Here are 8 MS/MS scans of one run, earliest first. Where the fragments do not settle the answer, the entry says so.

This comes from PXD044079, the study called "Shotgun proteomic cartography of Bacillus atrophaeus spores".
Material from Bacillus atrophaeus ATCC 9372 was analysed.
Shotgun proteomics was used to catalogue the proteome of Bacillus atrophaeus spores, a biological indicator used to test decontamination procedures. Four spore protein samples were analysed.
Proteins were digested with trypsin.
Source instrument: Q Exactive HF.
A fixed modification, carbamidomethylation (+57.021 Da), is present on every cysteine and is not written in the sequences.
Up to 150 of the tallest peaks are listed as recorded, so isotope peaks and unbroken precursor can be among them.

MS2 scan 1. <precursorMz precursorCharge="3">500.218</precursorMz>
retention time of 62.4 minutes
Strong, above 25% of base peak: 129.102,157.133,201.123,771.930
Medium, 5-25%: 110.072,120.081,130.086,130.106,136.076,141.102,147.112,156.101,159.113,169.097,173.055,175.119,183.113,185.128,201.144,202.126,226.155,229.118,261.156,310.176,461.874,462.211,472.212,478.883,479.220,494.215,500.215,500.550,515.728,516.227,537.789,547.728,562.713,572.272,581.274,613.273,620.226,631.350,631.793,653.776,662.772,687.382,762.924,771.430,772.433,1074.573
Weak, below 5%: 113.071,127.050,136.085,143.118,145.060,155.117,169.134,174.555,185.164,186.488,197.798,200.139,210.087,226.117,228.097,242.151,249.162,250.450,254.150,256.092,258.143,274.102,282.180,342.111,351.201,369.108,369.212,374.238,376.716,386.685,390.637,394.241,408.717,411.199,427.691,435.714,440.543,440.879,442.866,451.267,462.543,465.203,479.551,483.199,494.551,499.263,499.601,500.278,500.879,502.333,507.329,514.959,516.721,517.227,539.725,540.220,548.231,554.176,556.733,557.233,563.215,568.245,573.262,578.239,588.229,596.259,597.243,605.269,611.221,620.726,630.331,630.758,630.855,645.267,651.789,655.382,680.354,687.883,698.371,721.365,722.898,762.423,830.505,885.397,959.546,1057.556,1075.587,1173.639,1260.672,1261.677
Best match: DGTLEEPPM[Oxidation]TNLK + a calcium ion in place of two protons (+37.947 Da) (site open)
Certainty: 40%
Not ruled out: anything else (60%)
Ion assignments:
129.102  y1-H2O
130.086  y1-NH3
130.106  y1-H2O iso1
145.060  a2
147.112  y1
173.055  b2
256.092  b3-H2O
274.102  b3
374.238  y3
376.716  y7-CH4SO^2
408.717  y7^2
442.866  y11^3
461.874  y12^3
462.211  y12^3 iso1
462.543  y12^3 iso2
478.883  precursor-CH4SO^3
479.220  precursor-CH4SO^3 iso1
479.551  precursor-CH4SO^3 iso2
494.215  precursor-H2O^3
494.551  precursor-H2O^3 iso1
500.215  precursor^3
500.550  precursor^3 iso1
500.879  precursor^3 iso2
547.728  y9-H2O^2
548.231  y9-H2O^2 iso1
554.176  b5
556.733  y9^2
557.233  y9^2 iso1
581.274  y10-CH4SO^2
613.273  y10^2

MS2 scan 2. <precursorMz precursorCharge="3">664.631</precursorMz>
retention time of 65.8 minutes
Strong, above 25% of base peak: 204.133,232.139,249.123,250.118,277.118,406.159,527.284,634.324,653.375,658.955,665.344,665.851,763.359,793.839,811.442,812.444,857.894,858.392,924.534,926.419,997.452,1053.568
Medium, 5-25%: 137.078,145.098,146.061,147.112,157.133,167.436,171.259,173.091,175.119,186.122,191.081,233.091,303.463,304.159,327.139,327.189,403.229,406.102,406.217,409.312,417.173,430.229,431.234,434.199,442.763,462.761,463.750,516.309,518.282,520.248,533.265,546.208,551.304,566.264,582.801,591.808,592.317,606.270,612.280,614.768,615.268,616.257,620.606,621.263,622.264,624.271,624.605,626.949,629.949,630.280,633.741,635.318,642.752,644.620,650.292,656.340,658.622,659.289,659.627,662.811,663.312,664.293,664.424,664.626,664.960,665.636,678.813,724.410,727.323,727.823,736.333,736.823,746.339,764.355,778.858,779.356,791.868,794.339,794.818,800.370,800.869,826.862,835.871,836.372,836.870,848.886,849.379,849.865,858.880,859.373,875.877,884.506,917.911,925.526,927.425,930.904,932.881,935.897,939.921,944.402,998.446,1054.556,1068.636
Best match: NYDKDQYFLTHVPEGK and a calcium ion in place of two protons (+37.947 Da), position not fixed by the fragments
Certainty: 25%
Not ruled out: anything else (75%)
Ion assignments:
147.112  y1
186.122  y2-H2O
204.133  y2
250.118  a2
533.265  y9^2
606.270  y10-NH3^2
658.622  precursor-H2O^3
658.955  precursor-NH3^3
659.289  precursor-NH3^3 iso1
659.627  precursor-NH3^3 iso2
664.626  precursor^3
664.960  precursor^3 iso1
678.813  y11^2
727.323  y12-H2O^2
727.823  y12-NH3^2
736.333  y12^2
791.868  y13-NH3^2
800.370  y13^2
800.869  y13^2 iso1
848.886  y14-H2O^2
849.379  y14-NH3^2
857.894  y14^2
858.392  y14^2 iso1
930.904  y15-NH3^2

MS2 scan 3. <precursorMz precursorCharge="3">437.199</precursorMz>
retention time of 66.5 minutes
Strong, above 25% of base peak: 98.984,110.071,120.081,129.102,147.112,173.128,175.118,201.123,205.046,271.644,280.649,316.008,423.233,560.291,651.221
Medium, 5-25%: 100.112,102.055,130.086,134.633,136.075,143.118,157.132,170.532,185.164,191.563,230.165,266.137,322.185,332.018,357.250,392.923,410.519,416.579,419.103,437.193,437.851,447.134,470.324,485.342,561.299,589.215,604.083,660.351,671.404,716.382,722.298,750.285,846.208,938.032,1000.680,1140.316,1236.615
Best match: M[Oxidation]ME[Dehydrated]GFGVHTFR
Certainty: 70%
Not ruled out: MM[Oxidation]E[Dehydrated]GFGVHTFR (20%); anything else (10%)
Ion assignments for the leading candidate:
110.071  H immonium
120.081  F immonium
175.118  y1
271.644  y4-H2O^2
280.649  y4^2
322.185  y2
423.233  y3
437.193  precursor^3
447.134  b4
560.291  y4
561.299  y4 iso1
651.221  b6
716.382  y6
722.298  a7
750.285  b7

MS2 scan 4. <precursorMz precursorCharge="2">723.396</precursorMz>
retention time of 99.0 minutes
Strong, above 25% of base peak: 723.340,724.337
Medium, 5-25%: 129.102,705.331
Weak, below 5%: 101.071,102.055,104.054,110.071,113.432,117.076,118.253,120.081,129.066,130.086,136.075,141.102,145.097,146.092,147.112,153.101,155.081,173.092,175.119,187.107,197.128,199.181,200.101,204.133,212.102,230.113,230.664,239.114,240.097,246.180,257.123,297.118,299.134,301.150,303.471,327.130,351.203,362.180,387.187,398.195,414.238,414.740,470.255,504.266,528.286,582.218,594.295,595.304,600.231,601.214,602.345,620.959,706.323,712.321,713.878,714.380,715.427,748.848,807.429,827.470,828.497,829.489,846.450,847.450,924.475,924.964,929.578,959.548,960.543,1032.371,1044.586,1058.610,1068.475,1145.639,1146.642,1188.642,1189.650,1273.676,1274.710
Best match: TAGASVLTQLVQ[Deamidated]EK
Certainty: 90%
Not ruled out: none close
PTMs: deamidation on Q12; Backbone bonds with an ion: 8 of 13; Residues whose order the peaks leave open: T1-A2, T8-L10, V11-E13
Ion assignments:
101.071  Q immonium
102.055  E immonium
129.102  y1-H2O
130.086  y1-NH3
145.097  a2
147.112  y1
155.081  b2-H2O
173.092  b2
200.101  internal AGA
212.102  b3-H2O
230.113  b3
301.150  b4
387.187  y3-H2O
504.266  y4
846.450  y7
847.450  y7 iso1
959.548  y8
960.543  y8 iso1
1058.610  y9
1145.639  y10
1146.642  y10 iso1

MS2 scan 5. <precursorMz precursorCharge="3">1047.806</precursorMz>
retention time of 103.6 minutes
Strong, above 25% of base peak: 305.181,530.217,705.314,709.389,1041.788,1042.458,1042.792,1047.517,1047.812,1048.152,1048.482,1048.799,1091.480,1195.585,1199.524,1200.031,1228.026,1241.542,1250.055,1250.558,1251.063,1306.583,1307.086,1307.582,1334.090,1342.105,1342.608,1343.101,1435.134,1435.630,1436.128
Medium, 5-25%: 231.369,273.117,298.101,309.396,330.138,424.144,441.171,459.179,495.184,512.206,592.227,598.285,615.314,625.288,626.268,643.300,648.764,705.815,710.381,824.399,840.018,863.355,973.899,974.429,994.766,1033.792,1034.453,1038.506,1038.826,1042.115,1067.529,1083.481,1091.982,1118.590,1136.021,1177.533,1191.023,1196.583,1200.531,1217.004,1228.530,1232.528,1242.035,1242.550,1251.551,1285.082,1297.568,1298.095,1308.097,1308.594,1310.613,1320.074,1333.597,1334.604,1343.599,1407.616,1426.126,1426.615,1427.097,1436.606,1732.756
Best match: unknown

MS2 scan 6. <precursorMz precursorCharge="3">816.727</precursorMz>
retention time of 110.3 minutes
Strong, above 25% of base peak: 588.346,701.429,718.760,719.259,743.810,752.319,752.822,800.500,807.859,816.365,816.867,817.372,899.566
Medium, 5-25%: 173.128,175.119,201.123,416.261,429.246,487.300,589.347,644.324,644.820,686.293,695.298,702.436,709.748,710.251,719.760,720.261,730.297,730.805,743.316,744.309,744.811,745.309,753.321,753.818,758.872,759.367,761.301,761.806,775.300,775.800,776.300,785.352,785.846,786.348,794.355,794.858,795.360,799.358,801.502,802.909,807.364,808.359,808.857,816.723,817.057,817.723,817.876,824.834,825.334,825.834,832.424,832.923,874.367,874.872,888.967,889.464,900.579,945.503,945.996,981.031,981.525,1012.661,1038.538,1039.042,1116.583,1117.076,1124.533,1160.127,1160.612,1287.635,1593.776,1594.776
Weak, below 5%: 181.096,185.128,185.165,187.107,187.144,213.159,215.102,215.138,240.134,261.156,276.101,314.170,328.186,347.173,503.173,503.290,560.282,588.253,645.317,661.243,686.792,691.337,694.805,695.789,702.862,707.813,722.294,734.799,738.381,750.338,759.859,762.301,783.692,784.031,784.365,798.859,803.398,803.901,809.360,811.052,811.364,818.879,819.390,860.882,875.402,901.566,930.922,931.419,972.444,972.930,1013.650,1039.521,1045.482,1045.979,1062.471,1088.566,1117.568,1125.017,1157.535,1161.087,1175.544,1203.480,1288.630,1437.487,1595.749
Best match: VTGTSNYEDTAGSDIVVITAGIAR + a potassium ion in place of a proton (+37.956 Da) (site open)
Certainty: 40%
Not ruled out: anything else (60%)
Ion assignments:
173.128  a2
175.119  y1
201.123  b2
240.134  b3-H2O
328.186  internal DIV
416.261  y4
487.300  y5
588.346  y6
589.347  y6 iso1
701.429  y7
702.436  y7 iso1
800.500  y8
801.502  y8 iso1
811.052  precursor-NH3^3
816.723  precursor^3
817.057  precursor^3 iso1
899.566  y9
1012.661  y10
1045.482  y20^2
1045.979  y20^2 iso1
1124.533  y22^2

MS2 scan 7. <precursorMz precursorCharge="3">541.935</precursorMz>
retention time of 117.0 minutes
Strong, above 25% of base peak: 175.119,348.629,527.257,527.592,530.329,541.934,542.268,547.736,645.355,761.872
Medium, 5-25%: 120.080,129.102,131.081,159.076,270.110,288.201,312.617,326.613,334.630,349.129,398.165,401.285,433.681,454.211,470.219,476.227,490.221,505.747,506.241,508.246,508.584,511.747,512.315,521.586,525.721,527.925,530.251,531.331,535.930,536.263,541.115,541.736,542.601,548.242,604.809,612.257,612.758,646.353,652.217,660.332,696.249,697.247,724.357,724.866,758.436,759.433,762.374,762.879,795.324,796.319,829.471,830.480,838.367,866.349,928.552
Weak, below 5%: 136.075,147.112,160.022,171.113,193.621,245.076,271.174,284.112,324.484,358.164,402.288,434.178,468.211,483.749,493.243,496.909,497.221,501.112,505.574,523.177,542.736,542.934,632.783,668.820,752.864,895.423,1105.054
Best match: TGEQLEVALDELIR + a calcium ion in place of two protons (+37.947 Da) (site open)
Certainty: 90%
Not ruled out: none close
Ion assignments:
131.081  a2
159.076  b2
171.113  internal VA
175.119  y1
245.076  internal DE
271.174  y2-NH3
288.201  y2
401.285  y3
402.288  y3 iso1
512.315  y4-H2O
530.329  y4
531.331  y4 iso1
535.930  precursor-H2O^3
536.263  precursor-NH3^3
541.934  precursor^3
542.268  precursor^3 iso1
542.601  precursor^3 iso2
542.934  precursor^3 iso3
645.355  y5
646.353  y5 iso1
696.249  b6
697.247  b6 iso1
724.357  y12-H2O^2
752.864  y13-H2O^2
758.436  y6
759.433  y6 iso1
761.872  y13^2
762.374  y13^2 iso1
762.879  y13^2 iso2
795.324  b7
829.471  y7
830.480  y7 iso1
866.349  b8
928.552  y8

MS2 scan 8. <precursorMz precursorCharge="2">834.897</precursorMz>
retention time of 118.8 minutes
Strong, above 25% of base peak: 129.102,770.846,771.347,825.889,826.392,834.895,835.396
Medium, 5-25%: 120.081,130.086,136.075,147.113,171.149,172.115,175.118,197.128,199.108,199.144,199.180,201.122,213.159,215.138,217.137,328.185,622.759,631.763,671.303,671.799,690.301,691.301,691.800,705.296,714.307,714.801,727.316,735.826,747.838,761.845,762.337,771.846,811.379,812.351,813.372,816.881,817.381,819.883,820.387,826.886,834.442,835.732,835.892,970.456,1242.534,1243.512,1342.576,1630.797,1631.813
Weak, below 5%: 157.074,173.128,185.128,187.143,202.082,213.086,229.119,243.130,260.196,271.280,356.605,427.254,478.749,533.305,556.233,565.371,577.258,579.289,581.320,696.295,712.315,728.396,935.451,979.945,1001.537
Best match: VVEVFAEEFSSFLK + a calcium ion in place of two protons (+37.947 Da) (site open)
Certainty: 90%
Not ruled out: none close
Ion assignments:
120.081  F immonium
129.102  y1-H2O
130.086  y1-NH3
147.113  y1
171.149  a2
199.144  b2
260.196  y2
328.185  b3
427.254  b4
671.303  y11^2
671.799  y11^2 iso1
727.316  y12-NH3^2
728.396  y6
735.826  y12^2
812.351  b7
825.889  precursor-H2O^2
826.392  precursor-H2O^2 iso1
826.886  precursor-H2O^2 iso2
834.895  precursor^2
835.396  precursor^2 iso1
835.892  precursor^2 iso2
1242.534  y10